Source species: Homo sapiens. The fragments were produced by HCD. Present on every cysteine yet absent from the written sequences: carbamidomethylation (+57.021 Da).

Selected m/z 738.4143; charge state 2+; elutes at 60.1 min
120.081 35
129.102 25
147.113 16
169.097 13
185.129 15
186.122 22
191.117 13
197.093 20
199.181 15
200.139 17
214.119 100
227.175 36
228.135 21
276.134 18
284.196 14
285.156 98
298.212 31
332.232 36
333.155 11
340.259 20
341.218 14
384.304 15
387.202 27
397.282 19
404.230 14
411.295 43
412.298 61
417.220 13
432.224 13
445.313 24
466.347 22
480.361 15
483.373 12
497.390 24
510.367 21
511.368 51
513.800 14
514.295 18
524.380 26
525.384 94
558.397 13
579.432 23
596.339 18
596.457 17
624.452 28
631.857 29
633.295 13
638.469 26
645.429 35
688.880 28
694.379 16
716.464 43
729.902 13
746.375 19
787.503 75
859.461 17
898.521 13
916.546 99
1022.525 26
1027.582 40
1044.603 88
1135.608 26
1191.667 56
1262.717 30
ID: VNAFQEAASLLGKK (secure, 99%)
Modified residues: none
Elemental formula: C66H110N18O20
Calculated monoisotopic mass: 1474.8144 Da
Intensity explained: 57%
Protein match: Nuclear autoantigenic sperm protein (NASP, P49321)
Protein positions: 63-76
Order not shown by the fragments: G12-K13
Identified fragments: 147.113: y1, 332.232: y3, 445.313: y4, 558.397: y5, 645.429: y6, 716.464: y7, 787.503: y8, 916.546: y9, 1044.603: y10, 1191.667: y11, 596.339: y11(2+), 1262.717: y12, 631.857: y12(2+), 688.880: y13(2+), 214.119: b2, 285.156: b3, 432.224: b4, 129.102: y1-H2O, 1027.582: y10-NH3, 513.800: y10-H2O(2+), 514.295: y10-NH3(2+), 197.093: b2-NH3, 186.122: a2, 404.230: a4, 729.902: precursor-NH3(2+), 199.181: int. LL-CO, 227.175: int. LL, 276.134: int. FQ, 284.196: int. LLG, 333.155: int. NAF, 120.081: imm F